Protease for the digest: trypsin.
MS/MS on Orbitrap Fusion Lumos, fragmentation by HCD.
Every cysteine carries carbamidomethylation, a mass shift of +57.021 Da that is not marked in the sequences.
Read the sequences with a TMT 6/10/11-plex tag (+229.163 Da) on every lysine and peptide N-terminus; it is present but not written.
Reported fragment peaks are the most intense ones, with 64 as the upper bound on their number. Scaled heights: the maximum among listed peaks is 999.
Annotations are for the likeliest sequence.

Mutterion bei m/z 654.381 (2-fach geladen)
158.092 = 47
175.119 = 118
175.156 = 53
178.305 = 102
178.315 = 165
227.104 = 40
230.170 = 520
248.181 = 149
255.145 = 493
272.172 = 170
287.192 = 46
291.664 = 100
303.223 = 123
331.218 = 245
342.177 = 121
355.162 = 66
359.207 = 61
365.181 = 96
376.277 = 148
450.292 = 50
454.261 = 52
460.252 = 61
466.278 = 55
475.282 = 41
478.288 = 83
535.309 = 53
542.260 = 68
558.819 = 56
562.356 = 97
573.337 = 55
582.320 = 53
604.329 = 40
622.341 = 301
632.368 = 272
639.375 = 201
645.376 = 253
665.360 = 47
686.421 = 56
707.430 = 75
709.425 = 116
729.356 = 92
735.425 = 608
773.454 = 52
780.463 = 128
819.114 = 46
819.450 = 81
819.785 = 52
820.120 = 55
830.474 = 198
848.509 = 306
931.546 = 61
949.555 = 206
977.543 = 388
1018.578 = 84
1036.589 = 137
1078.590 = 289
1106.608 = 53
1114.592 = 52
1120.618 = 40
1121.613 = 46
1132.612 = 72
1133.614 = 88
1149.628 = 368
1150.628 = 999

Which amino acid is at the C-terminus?
Arginine, written R.

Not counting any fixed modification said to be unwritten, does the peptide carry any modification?
None to report.

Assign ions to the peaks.
175.119 [y1]; 272.172 [y2]; 359.207 [y3]; 460.252 [y4]; 573.337 [y5]; 686.421 [y6]; 773.454 [y7]; 830.474 [y8]; 977.543 [y9]; 331.218 [b1]; 478.288 [b2]; 535.309 [b3]; 622.341 [b4]; 735.425 [b5]; 848.509 [b6]; 949.555 [b7]; 1036.589 [b8]; 158.092 [y1-NH3]; 255.145 [y2-NH3]; 342.177 [y3-NH3]; 604.329 [b4-H2O]; 931.546 [b7-H2O]; 1018.578 [b8-H2O]; 303.223 [a1]; 450.292 [a2]; 707.430 [a5]; 645.376 [prec-H2O(2+)]; 230.170 [cleaved tag]

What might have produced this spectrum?
#1 TFGSIITSPR: 0.99
Likely co-fragmented peptide: SHQM[+15.9949]PEQVAFWK, charge 3, m/z 654.68; its peaks: 376.277 [y1]; 454.261 [b2]; 562.356 [y2]; 582.320 [b3]; 709.425 [y3]; 729.356 [b4]; 780.463 [y4]